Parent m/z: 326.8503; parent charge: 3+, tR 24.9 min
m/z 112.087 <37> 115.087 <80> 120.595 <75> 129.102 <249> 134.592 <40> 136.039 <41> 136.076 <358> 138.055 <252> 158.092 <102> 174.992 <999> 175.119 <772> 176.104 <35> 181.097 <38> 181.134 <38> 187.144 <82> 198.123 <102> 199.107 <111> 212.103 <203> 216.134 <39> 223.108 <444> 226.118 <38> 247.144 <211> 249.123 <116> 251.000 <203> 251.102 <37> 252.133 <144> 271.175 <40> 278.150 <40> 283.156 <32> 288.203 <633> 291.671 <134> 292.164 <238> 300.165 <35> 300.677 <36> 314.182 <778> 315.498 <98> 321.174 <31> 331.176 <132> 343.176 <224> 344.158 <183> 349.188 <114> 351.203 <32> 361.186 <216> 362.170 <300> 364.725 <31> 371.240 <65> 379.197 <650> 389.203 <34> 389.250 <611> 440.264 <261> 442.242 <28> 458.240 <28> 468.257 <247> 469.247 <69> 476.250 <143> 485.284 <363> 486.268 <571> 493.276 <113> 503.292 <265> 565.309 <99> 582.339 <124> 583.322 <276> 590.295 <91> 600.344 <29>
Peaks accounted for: 175.119 y1; 288.203 y2; 389.250 y3; 503.292 y4; 600.344 y5; 300.677 y5²⁺; 216.134 b2; 379.197 b3; 476.250 b4; 590.295 b5; 158.092 y1-NH3; 271.175 y2-NH3; 371.240 y3-H2O; 485.284 y4-H2O; 486.268 y4-NH3; 582.339 y5-H2O; 583.322 y5-NH3; 291.671 y5-H2O²⁺; 292.164 y5-NH3²⁺; 198.123 b2-H2O; 199.107 b2-NH3; 361.186 b3-H2O; 362.170 b3-NH3; 181.097 b3-H2O²⁺; 458.240 b4-H2O; 351.203 a3; 321.174 prec-NH3³⁺; 212.103 int. PN; 223.108 int. SY-CO; 251.102 int. SY; 112.087 immonium R-NH3; 136.076 immonium Y
Best candidate: KSYPNTLR
Est. probability: 99%
Lower-ranked matches: -
Modified residues: none
Elemental formula: C43H71N13O13
Error: -0.4 ppm
Explained intensity: 58%
Organism: Homo sapiens
Precursor neutral mass: 977.529 Da
Order taken from the database: K1-S2

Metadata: The material is from Homo sapiens. Enzymatic digestion was performed using trypsin. Ions fragmented via HCD.